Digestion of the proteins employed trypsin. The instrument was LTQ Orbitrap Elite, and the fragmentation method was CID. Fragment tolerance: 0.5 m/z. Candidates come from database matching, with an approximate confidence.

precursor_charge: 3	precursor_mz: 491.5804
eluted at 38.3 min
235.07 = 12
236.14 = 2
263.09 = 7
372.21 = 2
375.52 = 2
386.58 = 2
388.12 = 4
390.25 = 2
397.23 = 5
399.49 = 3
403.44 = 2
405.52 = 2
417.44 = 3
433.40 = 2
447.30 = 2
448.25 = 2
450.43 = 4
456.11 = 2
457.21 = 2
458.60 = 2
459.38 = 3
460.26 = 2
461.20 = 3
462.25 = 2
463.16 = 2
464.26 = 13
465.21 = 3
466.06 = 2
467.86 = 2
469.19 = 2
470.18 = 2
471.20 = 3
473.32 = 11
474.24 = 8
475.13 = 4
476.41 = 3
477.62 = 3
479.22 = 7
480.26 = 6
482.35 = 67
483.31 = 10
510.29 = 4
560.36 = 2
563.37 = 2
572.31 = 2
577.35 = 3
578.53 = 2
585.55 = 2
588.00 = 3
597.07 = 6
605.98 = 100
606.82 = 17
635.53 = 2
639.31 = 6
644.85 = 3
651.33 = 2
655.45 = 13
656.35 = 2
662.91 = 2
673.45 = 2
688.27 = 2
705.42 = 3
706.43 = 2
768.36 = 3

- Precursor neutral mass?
  1471.719 Da = 3 × (m/z − 1.00728).

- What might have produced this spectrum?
  YVGKDAAEEIYSK (very strong)

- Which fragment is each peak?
  235.07 (a2), 263.09 (b2), 397.23 (y3), 473.32 (b9-H2O++), 482.35 (b9++), 510.29 (y4), 577.35 (y10++), 605.98 (y11++), 639.31 (y5), 655.45 (y12++), 705.42 (b7), 768.36 (y6)